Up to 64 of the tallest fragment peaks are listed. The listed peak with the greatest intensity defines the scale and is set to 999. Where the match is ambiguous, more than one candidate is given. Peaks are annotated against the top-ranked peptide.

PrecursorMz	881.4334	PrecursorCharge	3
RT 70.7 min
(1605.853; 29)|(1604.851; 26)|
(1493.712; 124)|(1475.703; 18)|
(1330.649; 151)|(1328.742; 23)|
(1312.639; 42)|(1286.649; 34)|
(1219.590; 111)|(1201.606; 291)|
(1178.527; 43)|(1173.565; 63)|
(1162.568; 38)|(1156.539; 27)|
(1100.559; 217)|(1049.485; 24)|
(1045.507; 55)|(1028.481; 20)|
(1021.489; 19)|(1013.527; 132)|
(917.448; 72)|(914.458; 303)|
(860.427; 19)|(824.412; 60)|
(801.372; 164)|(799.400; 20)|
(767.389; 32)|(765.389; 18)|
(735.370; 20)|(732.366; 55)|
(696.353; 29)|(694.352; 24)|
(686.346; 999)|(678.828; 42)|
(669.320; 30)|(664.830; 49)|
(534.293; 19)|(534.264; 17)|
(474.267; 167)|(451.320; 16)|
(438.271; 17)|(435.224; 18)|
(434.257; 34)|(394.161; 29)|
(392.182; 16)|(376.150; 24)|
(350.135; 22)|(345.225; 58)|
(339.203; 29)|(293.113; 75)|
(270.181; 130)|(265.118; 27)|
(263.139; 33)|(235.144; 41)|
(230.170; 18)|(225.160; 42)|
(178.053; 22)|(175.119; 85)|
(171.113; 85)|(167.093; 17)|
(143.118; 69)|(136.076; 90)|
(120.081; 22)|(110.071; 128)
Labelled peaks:
mz,ion
175.119,y1 +R
534.264,y4 +PFD
732.366,y6 +PT
860.427,y8 +GA
917.448,y9 +G
1045.507,y10 +Q
1173.565,y11 +Q
1286.649,y12 +L
1049.485,b9
1162.568,b10 +L
1219.590,b11 +G
678.828,b12 2+ +H
735.370,b13 2+ +L
799.400,b14 2+ +Q
1028.481,y10-NH3
1156.539,y11-NH3
1021.489,a9
110.071,imm. H
120.081,imm. F
Interpretation: GVFDC[Carbamidomethyl]RTNVLGHLQQGGAPTPFDR, probability 90%
Modifications: carbamidomethylation on C5
Formula: C114H176N36O35S
Explained intensity: 18%
Cleavages seen: 11 of 23
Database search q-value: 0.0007
Species: Mus musculus
Order not fixed by the main ion series: G1-V9, G17-A18, P19-T20, P21-D23

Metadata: Species listed for the study: Acyrthosiphon pisum and Mus musculus. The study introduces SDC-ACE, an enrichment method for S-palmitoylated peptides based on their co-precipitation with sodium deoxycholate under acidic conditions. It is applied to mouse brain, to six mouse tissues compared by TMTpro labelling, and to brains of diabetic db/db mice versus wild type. Recorded for this sample: material: tissue membrane protein fraction (pooled TMT mix of six tissues); tmt channels: kidney, heart, brain, liver, brown adipose tissue, white adipose tissue (2 replicates each), tissue mixture; extract: SDC-ACE enriched de-palmitoylated peptides; method: TMTpro labelling, high pH RP fractionation, Orbitrap Exploris 480, HCD; fraction: high pH fraction 05. Enzyme: trypsin. The experiment used HCD for fragmentation.